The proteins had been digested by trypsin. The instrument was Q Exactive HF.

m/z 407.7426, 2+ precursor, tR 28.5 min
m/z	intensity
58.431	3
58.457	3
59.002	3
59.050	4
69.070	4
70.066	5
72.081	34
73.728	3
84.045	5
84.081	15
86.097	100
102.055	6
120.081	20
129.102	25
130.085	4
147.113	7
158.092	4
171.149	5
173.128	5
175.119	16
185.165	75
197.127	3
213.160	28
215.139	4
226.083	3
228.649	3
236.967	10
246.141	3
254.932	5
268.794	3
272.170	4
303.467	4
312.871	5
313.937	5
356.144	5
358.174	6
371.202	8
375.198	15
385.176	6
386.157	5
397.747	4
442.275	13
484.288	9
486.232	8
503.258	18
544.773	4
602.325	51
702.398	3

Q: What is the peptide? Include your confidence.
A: IVVQAER
Confidence in the match: near certain

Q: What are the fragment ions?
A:
* 175.119 = y1
* 375.198 = y3
* 503.258 = y4
* 602.325 = y5
* 213.160 = b2
* 158.092 = y1-NH3
* 358.174 = y3-NH3
* 486.232 = y4-NH3
* 185.165 = a2
* 72.081 = immonium V
* 84.045 = immonium E-H2O
* 86.097 = immonium L/I
* 102.055 = immonium E

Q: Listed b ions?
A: b2.

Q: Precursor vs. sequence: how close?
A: By calculation the m/z is 407.7427, which means an error of -0.3 ppm.